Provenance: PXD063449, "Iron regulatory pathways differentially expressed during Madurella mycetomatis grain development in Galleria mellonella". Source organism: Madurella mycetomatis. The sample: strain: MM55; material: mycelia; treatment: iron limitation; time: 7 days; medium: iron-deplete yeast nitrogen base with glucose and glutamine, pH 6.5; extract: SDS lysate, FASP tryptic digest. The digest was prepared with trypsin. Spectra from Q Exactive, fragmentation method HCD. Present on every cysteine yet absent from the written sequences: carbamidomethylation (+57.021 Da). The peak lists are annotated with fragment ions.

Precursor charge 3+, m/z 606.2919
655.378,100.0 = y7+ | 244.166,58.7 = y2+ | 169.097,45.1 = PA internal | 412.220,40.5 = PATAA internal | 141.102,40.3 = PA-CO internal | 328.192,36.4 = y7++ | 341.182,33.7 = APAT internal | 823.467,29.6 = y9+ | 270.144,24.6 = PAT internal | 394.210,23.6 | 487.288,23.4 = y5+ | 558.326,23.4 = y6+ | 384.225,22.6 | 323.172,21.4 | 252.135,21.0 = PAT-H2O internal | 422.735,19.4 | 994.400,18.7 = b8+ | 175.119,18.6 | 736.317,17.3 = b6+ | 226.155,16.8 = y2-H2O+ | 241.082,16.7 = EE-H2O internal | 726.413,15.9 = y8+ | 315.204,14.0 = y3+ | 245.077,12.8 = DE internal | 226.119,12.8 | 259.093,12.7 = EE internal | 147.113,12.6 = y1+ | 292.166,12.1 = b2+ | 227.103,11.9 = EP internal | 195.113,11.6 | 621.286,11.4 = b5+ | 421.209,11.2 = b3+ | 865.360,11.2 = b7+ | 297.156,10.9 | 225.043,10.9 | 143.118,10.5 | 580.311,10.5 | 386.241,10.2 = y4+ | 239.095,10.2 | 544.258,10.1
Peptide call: YKEEADEEPAPATAAPK (prob. 0.99)
Modified residues: none
Theoretical neutral mass: 1815.8527 Da
Cleavages seen: 14 of 16
Source protein: leucine--tRNA ligase (MMYC01_202298, A0A175W8V1)
Location: 146-162
Species: Madurella mycetomatis
Measured neutral mass: 1815.854 Da
Stretches of unproven order: Y1-K2, E4-A5